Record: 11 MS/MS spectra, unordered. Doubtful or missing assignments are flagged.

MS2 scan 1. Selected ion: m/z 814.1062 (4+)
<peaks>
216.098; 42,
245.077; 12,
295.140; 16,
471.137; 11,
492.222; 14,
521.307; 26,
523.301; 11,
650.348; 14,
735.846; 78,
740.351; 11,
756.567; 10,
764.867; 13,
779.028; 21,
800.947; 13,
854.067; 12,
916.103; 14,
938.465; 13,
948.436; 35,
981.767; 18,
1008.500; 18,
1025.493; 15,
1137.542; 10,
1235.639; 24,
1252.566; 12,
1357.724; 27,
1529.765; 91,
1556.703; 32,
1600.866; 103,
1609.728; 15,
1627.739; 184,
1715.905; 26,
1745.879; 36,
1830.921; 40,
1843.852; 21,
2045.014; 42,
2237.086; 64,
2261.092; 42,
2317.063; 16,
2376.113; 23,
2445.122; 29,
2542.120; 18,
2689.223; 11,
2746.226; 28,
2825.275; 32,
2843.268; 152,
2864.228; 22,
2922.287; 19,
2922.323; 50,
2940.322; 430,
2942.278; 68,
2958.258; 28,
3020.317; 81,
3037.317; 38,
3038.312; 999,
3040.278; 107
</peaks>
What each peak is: y27+ 3038.312; y27-H3PO4+ 2940.322; y26-H3PO4+ 2843.268; y14+ 1600.866; y27-H2O+ 3020.317; y18+ 2045.014; y20+ 2261.092; b2+ 216.098; y16+ 1830.921; y22-H3PO4+ 2445.122; y25-H3PO4+ 2746.226; y12+ 1357.724; y15+ 1715.905; y21+ 2376.113; b3-H2O+ 295.140; int ED 245.077; y24-H3PO4+ 2689.223
Candidates:
1. SQPPGEDS(+79.97)DTDVDDDSRPPGRPAEVHLER - 80%
2. SQPPGEDSDT(+79.97)DVDDDSRPPGRPAEVHLER - 10%
Positional isomers that this scan does not fully resolve.
Source protein: Mediator of DNA damage checkpoint protein 1 (MDC1, Q14676); Measured neutral mass: 3252.396 Da

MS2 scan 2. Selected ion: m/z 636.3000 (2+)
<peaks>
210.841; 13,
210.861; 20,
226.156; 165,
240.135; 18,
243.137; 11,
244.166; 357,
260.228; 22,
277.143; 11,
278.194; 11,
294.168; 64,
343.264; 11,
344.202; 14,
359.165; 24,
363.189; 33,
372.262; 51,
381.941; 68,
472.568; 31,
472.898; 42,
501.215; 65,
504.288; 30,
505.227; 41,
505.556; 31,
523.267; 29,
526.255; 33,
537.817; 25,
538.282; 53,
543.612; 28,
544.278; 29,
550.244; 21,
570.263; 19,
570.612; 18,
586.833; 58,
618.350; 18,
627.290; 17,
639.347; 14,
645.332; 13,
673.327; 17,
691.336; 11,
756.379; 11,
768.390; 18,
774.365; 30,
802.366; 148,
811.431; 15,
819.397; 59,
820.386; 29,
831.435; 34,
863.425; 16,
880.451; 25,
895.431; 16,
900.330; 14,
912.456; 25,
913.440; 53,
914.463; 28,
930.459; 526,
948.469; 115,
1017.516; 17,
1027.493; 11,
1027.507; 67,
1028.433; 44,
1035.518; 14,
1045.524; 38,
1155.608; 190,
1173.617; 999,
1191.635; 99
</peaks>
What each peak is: b7-H3PO4+ 930.459; y2+ 244.166; y2-H2O+ 226.156; b6-H3PO4+ 802.366; b8-H3PO4+ 1027.507; b2+ 294.168; y3+ 372.262; b7+ 1028.433; b4-H3PO4+ 526.255; b3-H3PO4+ 363.189; y7-H3PO4+ 880.451; b5-H3PO4+ 673.327; y8-H3PO4+ 1017.516; parent-H2O++ 627.290; y6+ 811.431; b6+ 900.330; b2-NH3+ 277.143
Candidates:
1. RHS(+79.97)YFEKPK - 99%
Mods: phosphorylation on S3; Molecular formula: C55H83N16O17P; Source protein: Protein Red (IK, Q13123); Measured neutral mass: 1270.585 Da; Stretches of unproven order: R1-H2, Y4-E6, P8-K9

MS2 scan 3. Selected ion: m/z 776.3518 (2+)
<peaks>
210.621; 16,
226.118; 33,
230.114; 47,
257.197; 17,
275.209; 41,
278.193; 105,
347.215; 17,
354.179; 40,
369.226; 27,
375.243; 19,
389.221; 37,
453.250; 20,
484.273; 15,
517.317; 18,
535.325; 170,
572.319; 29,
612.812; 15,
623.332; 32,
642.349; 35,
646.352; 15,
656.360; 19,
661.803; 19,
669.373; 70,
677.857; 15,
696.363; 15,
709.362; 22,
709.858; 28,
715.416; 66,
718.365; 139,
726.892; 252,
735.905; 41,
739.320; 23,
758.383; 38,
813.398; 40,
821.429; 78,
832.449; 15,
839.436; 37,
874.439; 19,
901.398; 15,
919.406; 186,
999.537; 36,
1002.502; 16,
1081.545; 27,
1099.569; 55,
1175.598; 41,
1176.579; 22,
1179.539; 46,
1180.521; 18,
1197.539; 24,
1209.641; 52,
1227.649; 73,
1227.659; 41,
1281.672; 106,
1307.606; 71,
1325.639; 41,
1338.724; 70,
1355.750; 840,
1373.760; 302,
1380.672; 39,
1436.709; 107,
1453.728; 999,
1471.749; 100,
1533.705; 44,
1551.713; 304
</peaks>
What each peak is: parent+ 1551.713; b8-H3PO4+ 919.406; y4+ 535.325; b11-H3PO4+ 1307.606; y6-H3PO4+ 715.416; b2+ 230.114; b10-H3PO4+ 1179.539; y2+ 275.209; y6+ 813.398; b5+ 572.319; b6+ 739.320; y10++ 661.803; y4-H2O+ 517.317; y2-H2O+ 257.197; y10-H3PO4++ 612.812
Candidates:
1. TQSVRS(+79.97)PT(+79.97)PYKK - 85%
2. another sequence or form - 15%
Mods: phosphorylation on S6 and phosphorylation on T8; Molecular formula: C61H104N18O25P2; Source protein: 1-phosphatidylinositol 3-phosphate 5-kinase (PIKFYVE, Q9Y2I7); Measured neutral mass: 1550.689 Da; Stretches of unproven order: T1-Q2, S3-R5, P7-T8, P9-Y10

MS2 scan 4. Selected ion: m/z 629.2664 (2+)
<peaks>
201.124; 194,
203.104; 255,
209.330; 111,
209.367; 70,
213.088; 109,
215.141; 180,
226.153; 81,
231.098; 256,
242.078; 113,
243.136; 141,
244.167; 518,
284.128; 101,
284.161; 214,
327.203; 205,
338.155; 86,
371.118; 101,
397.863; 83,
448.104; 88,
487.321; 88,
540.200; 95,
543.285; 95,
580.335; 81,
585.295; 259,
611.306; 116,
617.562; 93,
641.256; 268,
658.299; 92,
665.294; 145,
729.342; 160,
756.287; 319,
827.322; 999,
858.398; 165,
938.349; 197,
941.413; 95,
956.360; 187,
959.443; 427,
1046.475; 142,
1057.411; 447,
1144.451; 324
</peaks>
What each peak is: y7+ 827.322; y2+ 244.167; y9+ 1057.411; y9-H3PO4+ 959.443; y10+ 1144.451; y6+ 756.287; y5+ 641.256; int TE 231.098; int TE-CO 203.104; b3-H2O+ 284.161; y3-H3PO4+ 327.203; y8-H2O+ 938.349; b2+ 201.124; y8+ 956.360; y8-H3PO4+ 858.398; y7-H3PO4+ 729.342; y10-H3PO4+ 1046.475; int TE-H2O 213.088; y5-H3PO4+ 543.285; y6-H3PO4+ 658.299
Candidates:
1. LSTEADTDT(+79.97)PK - 98%
Mods: phosphorylation on T9; Molecular formula: C48H81N12O25P; Source protein: Histone-lysine N-methyltransferase SETD2 (SETD2, Q9BYW2); Measured neutral mass: 1256.518 Da; Stretches of unproven order: T7-T9, P10-K11

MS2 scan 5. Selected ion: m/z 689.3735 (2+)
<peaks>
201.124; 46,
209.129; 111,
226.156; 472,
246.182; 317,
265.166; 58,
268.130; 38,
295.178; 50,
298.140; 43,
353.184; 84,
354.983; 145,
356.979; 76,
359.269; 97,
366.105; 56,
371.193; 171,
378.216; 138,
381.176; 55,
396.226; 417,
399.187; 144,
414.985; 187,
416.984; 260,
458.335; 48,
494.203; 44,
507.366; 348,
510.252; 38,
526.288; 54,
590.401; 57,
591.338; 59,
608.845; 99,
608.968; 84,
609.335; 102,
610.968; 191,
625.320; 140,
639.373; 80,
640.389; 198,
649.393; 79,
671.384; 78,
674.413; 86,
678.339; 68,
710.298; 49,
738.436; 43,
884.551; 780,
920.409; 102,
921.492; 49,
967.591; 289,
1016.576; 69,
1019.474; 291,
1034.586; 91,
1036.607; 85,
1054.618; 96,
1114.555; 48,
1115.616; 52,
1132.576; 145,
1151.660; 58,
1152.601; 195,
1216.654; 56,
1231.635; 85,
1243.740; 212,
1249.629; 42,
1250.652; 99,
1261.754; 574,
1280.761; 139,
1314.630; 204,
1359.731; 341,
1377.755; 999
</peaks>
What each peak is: y8+ 884.551; b2+ 226.156; b4-H3PO4+ 396.226; y2+ 246.182; b9+ 1019.474; y9-H3PO4+ 967.591; parent-H3PO4++ 640.389; y10+ 1152.601; b10+ 1132.576; y11++ 625.320; b2-NH3+ 209.129; b8+ 920.409; y3+ 359.269; y10-H3PO4+ 1054.618; b10-H3PO4+ 1034.586; y6+ 674.413; b11+ 1231.635; int PLSEVI 639.373; y11-H3PO4+ 1151.660; int PST(+79.97) 366.105; int PLSEV 526.288; b3-H2O+ 295.178; b9-H3PO4+ 921.492; y4+ 458.335; b10-H2O+ 1114.555; int LS 201.124; b4+ 494.203; y11+ 1249.629; b9++ 510.252
Candidates:
1. KPST(+79.97)PLSEVIVK - 75%
2. KPS(+79.97)TPLSEVIVK - 25%
Positional isomers that this scan does not fully resolve.
Source protein: DNA topoisomerase 2-binding protein 1 (TOPBP1, Q92547); Measured neutral mass: 1376.732 Da

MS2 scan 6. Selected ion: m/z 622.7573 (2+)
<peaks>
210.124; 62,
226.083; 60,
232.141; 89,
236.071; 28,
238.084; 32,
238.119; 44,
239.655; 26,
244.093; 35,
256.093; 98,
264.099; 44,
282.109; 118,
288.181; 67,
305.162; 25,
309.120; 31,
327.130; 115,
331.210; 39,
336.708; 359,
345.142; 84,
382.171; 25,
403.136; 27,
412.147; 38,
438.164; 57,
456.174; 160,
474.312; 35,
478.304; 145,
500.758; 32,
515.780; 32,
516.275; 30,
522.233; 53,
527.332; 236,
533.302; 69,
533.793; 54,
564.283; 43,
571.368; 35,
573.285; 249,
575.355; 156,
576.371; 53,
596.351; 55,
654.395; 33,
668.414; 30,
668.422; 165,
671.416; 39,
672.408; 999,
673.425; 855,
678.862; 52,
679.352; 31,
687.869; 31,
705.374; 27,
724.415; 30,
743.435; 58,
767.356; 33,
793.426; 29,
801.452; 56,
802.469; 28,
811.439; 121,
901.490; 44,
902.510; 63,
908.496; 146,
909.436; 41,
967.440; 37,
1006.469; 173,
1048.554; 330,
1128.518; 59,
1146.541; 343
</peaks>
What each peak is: y5+ 527.332; y9+ 1006.469; y9-H3PO4+ 908.496; y8-H3PO4+ 811.439; y2+ 232.141; y6-H3PO4+ 596.351; b3-H3PO4+ 238.119; y8+ 909.436; y3+ 331.210; y7-H3PO4+ 724.415
Candidates:
1. GT(+79.97)PSQS(+79.97)PVVGR - 85%
2. another sequence or form - 15%
Mods: phosphorylation on T2 and phosphorylation on S6; Molecular formula: C45H79N15O22P2; Source protein: Arf-GAP domain and FG repeat-containing protein 1 (AGFG1, P52594); Measured neutral mass: 1243.500 Da; Stretches of unproven order: G1-T2, S4-S6, P7-V8, G10-R11

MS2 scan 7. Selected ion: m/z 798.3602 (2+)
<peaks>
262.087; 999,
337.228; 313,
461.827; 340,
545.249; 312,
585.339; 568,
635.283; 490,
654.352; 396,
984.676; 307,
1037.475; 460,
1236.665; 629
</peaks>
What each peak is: b2+ 262.087; y12-H3PO4+ 1236.665; y5+ 585.339; y9+ 1037.475; y6-H3PO4+ 654.352
Candidates:
1. TC(+57.02)PSLSPTS(+79.97)PLNNK - 50%
2. TC(+57.02)PSLS(+79.97)PTSPLNNK - 35%
3. another sequence or form - 15%
Positional isomers that this scan does not fully resolve.
Source protein: E3 SUMO-protein ligase PIAS1 (PIAS1, O75925); Measured neutral mass: 1594.706 Da

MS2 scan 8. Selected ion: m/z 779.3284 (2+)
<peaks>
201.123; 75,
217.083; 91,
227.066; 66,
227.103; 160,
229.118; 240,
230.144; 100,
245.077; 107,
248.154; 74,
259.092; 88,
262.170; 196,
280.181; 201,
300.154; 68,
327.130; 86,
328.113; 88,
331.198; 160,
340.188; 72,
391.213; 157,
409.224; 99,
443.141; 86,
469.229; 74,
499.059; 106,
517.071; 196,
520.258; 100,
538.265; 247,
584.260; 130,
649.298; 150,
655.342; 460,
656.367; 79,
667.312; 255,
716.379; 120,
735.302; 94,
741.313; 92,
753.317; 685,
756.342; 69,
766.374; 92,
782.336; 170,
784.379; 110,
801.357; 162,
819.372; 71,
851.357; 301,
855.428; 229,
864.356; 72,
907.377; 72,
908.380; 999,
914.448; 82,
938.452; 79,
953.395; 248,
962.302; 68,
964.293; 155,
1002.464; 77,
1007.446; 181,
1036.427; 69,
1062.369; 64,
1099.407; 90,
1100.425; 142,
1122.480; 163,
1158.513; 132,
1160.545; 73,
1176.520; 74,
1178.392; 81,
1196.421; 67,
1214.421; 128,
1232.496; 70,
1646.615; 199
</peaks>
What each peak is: y7+ 753.317; y7-H3PO4+ 655.342; y9+ 953.395; b2+ 229.118; y9-H3PO4+ 855.428; y3+ 331.198; y10+ 1100.425; y8-H3PO4+ 784.379; y7-H2O+ 735.302; y10-H3PO4+ 1002.464; a2+ 201.123; y8-H2O+ 864.356; y10-CH4SO+ 1036.427; b3+ 300.154
Candidates:
1. IDAGTM(+15.99)AEPSAS(+79.97)PSK - 90%
2. IDAGTM(+15.99)AEPS(+79.97)ASPSK - 5%
Positional isomers that this scan does not fully resolve.
Mods: oxidation on M6 and phosphorylation on S12; Molecular formula: C60H101N16O28PS; Source protein: Uncharacterized protein C9orf40 (C9orf40, Q8IXQ3); Measured neutral mass: 1556.642 Da; Stretches of unproven order: I1-D2, G4-T5, A7-E8, P9-S12, P13-K15

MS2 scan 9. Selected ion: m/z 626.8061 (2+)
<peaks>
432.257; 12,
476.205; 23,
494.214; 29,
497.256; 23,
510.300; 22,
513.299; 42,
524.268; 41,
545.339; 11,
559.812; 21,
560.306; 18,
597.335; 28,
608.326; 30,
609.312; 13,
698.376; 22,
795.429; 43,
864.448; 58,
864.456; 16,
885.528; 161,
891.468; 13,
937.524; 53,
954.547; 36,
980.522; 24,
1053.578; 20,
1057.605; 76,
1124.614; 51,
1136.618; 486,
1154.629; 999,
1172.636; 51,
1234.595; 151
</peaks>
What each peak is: y8+ 885.528; y10-H3PO4++ 513.299; y9-H3PO4+ 954.547; b10-H3PO4+ 980.522; y4+ 432.257; y5+ 545.339
Candidates:
1. EAS(+79.97)PSRLSVAR - 90%
Mods: phosphorylation on S3; Molecular formula: C48H86N17O20P; Source protein: CLIP-associating protein 2 (CLASP2, O75122); Measured neutral mass: 1251.598 Da; Stretches of unproven order: E1-S3, P4-R6, S8-R11

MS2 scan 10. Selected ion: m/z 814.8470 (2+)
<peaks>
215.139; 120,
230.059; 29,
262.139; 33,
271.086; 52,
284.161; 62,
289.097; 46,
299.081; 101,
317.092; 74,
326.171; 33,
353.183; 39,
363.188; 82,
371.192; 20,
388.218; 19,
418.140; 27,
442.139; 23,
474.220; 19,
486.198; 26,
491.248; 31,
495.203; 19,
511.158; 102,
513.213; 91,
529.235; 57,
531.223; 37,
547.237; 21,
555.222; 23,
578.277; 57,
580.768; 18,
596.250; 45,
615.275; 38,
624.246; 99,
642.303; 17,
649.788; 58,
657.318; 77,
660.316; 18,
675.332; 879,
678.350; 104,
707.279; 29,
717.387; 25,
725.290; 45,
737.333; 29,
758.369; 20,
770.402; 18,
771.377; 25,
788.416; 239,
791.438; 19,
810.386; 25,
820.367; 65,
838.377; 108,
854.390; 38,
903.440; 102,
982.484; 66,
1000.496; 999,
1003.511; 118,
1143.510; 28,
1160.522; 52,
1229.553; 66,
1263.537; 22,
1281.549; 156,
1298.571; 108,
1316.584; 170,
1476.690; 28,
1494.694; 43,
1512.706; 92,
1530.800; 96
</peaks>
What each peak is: y9+ 1000.496; y6+ 675.332; y7+ 788.416; y12-H3PO4+ 1316.584; b2+ 215.139; y8+ 903.440; y3+ 363.188; y6-H2O+ 657.318; y11-H3PO4+ 1229.553; y9-H2O+ 982.484; b3-H2O+ 284.161; y5+ 578.277; y10+ 1160.522; y11-H3PO4++ 615.275; b5-H3PO4+ 531.223; int PDL 326.171; y2+ 262.139; y4+ 491.248; y10-NH3+ 1143.510; b4-H3PO4+ 371.192; y4-NH3+ 474.220; y10++ 580.768; y7-H2O+ 770.402
Candidates:
1. LTSS(+79.97)C(+57.02)PDLPSQTDK - 90%
2. LTS(+79.97)SC(+57.02)PDLPSQTDK - 10%
Positional isomers that this scan does not fully resolve.
Mods: phosphorylation on S4 and carbamidomethylation on C5; Molecular formula: C63H106N17O29PS; Source protein: Syntaxin-17 (STX17, P56962); Measured neutral mass: 1627.679 Da; Stretches of unproven order: L1-T2, S3-S4, D13-K14

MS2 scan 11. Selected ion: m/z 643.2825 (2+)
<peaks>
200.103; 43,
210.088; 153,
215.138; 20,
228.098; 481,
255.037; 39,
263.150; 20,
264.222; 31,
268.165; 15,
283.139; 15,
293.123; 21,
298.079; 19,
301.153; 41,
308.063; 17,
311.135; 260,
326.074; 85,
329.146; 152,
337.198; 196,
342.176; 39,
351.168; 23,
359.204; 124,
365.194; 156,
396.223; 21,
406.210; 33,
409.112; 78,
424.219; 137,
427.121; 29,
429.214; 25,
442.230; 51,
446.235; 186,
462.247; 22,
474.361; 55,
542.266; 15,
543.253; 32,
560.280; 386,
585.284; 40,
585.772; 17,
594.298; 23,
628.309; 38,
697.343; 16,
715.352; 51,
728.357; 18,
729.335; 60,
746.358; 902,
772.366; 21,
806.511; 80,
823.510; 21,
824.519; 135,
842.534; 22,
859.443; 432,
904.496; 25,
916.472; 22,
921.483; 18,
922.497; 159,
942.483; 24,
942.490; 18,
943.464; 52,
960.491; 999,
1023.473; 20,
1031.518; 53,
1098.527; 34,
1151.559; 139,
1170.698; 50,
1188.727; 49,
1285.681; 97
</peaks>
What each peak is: y8+ 960.491; y6+ 746.358; b3-H3PO4+ 228.098; y7+ 859.443; y5+ 560.280; y4+ 446.235; b4-H3PO4+ 329.146; y3+ 359.204; b3+ 326.074; b4-H2O+ 409.112; y6-NH3+ 729.335; y9+ 1031.518; y8-NH3+ 943.464; b5-H3PO4+ 442.230; b2+ 255.037; y3-NH3+ 342.176; b6-H3PO4+ 628.309; y5-NH3+ 543.253; b4+ 427.121; y8-H2O+ 942.483; parent-H3PO4++ 594.298; int TL 215.138; a3+ 298.079; b3-H2O+ 308.063; y5-H2O+ 542.266
Candidates:
1. S(+79.97)SATLWNSPSR - 70%
2. SS(+79.97)ATLWNSPSR - 30%
Positional isomers that this scan does not fully resolve.
Source protein: MAP7 domain-containing protein 1 (MAP7D1, Q3KQU3); Measured neutral mass: 1284.550 Da

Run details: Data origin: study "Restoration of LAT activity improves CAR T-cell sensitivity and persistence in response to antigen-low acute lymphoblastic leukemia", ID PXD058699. Taxon: Homo sapiens. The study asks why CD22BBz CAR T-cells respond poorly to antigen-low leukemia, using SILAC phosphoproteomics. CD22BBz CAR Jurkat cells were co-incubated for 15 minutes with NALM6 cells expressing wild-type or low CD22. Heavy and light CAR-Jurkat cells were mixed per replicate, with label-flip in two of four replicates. The sample was digested using trypsin. For these measurements the instrument was Q Exactive HF-X. Processing: isotope clusters collapsed and converted to charge 1; other peaks left as measured.